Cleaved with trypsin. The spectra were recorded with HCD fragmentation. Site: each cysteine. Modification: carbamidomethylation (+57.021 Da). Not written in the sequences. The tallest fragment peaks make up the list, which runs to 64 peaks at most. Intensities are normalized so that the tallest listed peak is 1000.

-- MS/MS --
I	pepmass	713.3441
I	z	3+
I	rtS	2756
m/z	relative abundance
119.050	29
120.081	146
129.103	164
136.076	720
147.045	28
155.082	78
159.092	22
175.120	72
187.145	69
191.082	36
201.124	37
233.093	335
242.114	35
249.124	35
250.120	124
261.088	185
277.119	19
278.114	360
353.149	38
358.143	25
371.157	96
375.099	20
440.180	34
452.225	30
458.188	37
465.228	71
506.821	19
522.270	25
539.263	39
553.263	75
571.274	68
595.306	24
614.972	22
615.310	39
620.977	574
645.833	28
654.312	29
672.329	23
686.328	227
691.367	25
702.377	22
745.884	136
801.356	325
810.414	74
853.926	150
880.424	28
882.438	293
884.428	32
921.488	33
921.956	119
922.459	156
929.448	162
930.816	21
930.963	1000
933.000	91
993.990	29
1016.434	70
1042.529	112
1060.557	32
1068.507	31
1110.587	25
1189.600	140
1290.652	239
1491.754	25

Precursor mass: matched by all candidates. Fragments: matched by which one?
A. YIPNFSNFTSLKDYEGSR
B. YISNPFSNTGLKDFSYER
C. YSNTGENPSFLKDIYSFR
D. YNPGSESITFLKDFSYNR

Answer: D

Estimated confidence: 99%
Annotation:
y(1): 175.120
y(3): 452.225
y(4): 539.263
y(5): 686.328
y(6): 801.356
y(7): 929.448
y(7) 2+: 465.228
y(8): 1042.529
y(9): 1189.600
y(9) 2+: 595.306
y(10): 1290.652
y(10) 2+: 645.833
y(11) 2+: 702.377
y(12) 2+: 745.884
y(13) 2+: 810.414
y(14) 2+: 853.926
y(15) 2+: 882.438
y(16) 2+: 930.963
y(16) 3+: 620.977
b(2): 278.114
y(16)-H2O 2+: 921.956
y(16)-NH3 2+: 922.459
b(2)-NH3: 261.088
b(3)-NH3: 358.143
a(2): 250.120
internal PG: 155.082
internal SI: 201.124
internal PGS: 242.114
internal TF: 249.124
internal PGSE: 371.157
internal PGSES: 458.188
internal PGSESI: 571.274
imm. F: 120.081
imm. Y: 136.076